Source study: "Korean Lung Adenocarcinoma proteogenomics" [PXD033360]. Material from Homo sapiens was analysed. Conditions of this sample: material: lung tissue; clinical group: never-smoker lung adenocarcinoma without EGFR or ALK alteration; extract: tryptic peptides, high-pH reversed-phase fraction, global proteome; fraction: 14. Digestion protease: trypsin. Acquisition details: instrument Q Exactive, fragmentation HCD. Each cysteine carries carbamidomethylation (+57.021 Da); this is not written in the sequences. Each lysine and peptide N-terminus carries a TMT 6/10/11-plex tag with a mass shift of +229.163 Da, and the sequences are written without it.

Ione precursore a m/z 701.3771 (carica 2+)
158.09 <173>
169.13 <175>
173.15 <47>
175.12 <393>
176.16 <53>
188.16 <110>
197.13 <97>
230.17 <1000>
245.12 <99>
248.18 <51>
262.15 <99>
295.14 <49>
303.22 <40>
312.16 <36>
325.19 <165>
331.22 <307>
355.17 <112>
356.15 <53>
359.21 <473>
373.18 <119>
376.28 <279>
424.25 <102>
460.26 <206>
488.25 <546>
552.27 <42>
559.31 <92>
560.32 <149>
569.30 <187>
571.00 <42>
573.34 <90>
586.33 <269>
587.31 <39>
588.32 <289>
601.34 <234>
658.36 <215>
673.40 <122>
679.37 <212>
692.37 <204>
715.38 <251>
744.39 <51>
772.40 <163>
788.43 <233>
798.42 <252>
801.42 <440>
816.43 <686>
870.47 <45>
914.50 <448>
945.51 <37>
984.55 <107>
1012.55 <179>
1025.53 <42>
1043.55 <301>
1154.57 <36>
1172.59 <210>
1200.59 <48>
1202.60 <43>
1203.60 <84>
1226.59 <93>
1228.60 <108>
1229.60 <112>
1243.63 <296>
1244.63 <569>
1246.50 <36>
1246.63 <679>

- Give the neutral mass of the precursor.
  Taking the proton mass 1.00728 off the m/z and then multiplying by 2 gives 1400.740 Da.

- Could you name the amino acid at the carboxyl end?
  Arginine, symbol R.

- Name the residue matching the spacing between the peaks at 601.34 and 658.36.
  The match is glycine (G): gap 57.02, residue mass 57.02.

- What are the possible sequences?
  EELGGTPVQSR
Confidence: very strong

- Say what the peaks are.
  230.17 (cleaved tag) | 816.43 (b(6)) | 488.25 (b(2)) | 359.21 (b(1)) | 914.50 (y(9)) | 801.42 (y(8)) | 175.12 (y(1)) | 331.22 (a(1)) | 1043.55 (y(10)) | 586.33 (y(5)) | 798.42 (b(6)-H2O) | 715.38 (b(5)) | 601.34 (b(3)) | 788.43 (a(6)) | 658.36 (b(4)) | 460.26 (a(2)) | 692.37 (precursor-H2O 2+) | 569.30 (y(5)-NH3) | 1012.55 (b(8)) | 169.13 (internal-PV-CO) | 158.09 (y(1)-NH3) | 325.19 (internal-PVQ) | 373.18 (y(3)-NH3) | 984.55 (a(8)) | 245.12 (y(2)-NH3) | 262.15 (y(2)) | 197.13 (internal-PV) | 573.34 (a(3)) | 744.39 (y(7)) | 1025.53 (y(10)-H2O)

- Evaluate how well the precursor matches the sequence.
  The mass error is -4.7 ppm, as the calculated m/z is 701.3804.

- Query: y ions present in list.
  y1, y2, y5, y7, y8, y9 and y10.